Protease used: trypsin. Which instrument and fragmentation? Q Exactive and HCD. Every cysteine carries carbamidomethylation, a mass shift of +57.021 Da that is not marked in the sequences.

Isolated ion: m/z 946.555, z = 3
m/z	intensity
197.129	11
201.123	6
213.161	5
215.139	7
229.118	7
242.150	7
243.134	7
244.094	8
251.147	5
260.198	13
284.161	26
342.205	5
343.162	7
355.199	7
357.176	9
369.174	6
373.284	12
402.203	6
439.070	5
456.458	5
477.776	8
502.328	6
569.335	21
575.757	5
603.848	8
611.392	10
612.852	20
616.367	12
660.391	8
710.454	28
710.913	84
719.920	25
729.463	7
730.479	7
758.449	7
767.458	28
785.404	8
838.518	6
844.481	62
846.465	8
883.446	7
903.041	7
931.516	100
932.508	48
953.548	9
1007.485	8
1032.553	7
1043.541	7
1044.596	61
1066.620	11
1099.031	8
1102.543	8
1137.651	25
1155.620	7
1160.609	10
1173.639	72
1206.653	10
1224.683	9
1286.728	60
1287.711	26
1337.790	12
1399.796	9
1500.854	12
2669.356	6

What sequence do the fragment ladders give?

The neutral mass is 2836.643 Da for the 3+ precursor at m/z 946.555.

Beginning at water plus a proton (19.018), read the y ions from the C-terminus:
y2 260.198: +241.180 = a gap (could be K + L/I, in either order)
y3 373.284: +113.086 = L/I
y4 502.328: +129.044 = E
y5 616.367: +114.039 = N
y6 729.463: +113.096 = L/I
y7 844.481: +115.018 = D
y8 931.516: +87.035 = S
y9 1044.596: +113.080 = L/I
y10 1173.639: +129.043 = E
y11 1286.728: +113.089 = L/I
y12 1399.796: +113.068 = L/I
y13 1500.854: +101.058 = T
Last y ion to whole peptide (MH+): 1336.80 = a gap that this step does not resolve

From a start of one proton (1.007), the b ions read from the N-terminal end:
b 611.392: +610.385 = a gap that this step does not resolve
b 710.454: +99.062 = V
b 838.518: +128.064 = Q
b 953.548: +115.030 = D
b 1066.620: +113.072 = L/I
b 1137.651: +71.031 = A
b 1224.683: +87.032 = S

Given the precursor mass, the b ion at 1224.683 and the y ion at 1500.854 break bonds that are 113.12 apart: L/I

The steps fix <610.385>VQDLASLTLLELSDLNEL<241.180>, where a mass stands for residues that they leave open. Read L as L or I.

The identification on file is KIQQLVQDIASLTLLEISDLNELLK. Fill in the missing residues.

KIQQL accounts for the 610.385 gap (calc. 610.380).
LK accounts for the 241.180 gap (calc. 241.179).
Total: 2836.616 Da calculated, 2836.643 Da from the precursor.

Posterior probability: 0.90
Ions assigned: 260.198: y2 | 373.284: y3 | 502.328: y4 | 616.367: y5 | 729.463: y6 | 844.481: y7 | 931.516: y8 | 1044.596: y9 | 1173.639: y10 | 1286.728: y11 | 1399.796: y12 | 1500.854: y13 | 611.392: b5 | 710.454: b6 | 838.518: b7 | 953.548: b8 | 1066.620: b9 | 1137.651: b10 | 569.335: b10^2 | 1224.683: b11 | 612.852: b11^2 | 1337.790: b12 | 719.920: b13^2 | 1155.620: y10-18 | 603.848: b11-18^2 | 660.391: b12-18^2 | 710.913: b13-18^2 | 767.458: b14-18^2 | 197.129: internal-LT-18 | 201.123: internal-SL | 213.161: internal-LV | 215.139: internal-LT | 229.118: internal-DI | 242.150: internal-IQ | 243.134: internal-LE | 244.094: internal-QD | 343.162: internal-VQD | 357.176: internal-QDI